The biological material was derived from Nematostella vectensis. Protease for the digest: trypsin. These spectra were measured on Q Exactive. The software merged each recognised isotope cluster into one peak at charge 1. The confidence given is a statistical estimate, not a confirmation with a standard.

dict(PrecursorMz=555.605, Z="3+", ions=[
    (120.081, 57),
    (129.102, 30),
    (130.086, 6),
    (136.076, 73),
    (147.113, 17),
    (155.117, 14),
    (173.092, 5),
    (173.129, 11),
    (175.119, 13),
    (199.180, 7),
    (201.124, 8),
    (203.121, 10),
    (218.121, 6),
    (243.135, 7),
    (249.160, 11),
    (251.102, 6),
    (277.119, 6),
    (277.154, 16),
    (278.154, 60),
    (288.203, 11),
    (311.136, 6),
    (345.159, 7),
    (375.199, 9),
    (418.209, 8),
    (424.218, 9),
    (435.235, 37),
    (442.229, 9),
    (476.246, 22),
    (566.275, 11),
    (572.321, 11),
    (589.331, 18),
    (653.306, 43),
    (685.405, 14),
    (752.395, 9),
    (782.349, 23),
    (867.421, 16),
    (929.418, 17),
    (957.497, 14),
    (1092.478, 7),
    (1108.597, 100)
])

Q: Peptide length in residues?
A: Its length is 14 residues.

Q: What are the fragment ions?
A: 136.08 Y immonium; 120.08 F immonium; 653.31 y5; 435.24 y3; 782.35 y6; 929.42 y7; 277.15 internal IY; 175.12 y1; 173.13 a2; 249.16 internal IY-CO; 566.28 y4; 442.23 b5-H2O; 201.12 b2; 418.21 y3-NH3; 1092.48 y8; 311.14 internal YF; 218.12 y3 2+; 277.12 internal FE; 173.09 internal AT

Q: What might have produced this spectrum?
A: ISATSIYFESMPYR - 0.99

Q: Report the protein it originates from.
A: glycine hydroxymethyltransferase (NEMVEDRAFT_v1g184037, A7S060), residues 173 to 186.

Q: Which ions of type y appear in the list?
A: y1, y3, y4, y5, y6, y7 and y8.

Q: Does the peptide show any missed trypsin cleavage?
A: The peptide contains none.

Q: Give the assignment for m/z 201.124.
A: The m/z 201.124 peak is b2, meaning the first 2 residues (IS), charge 1+.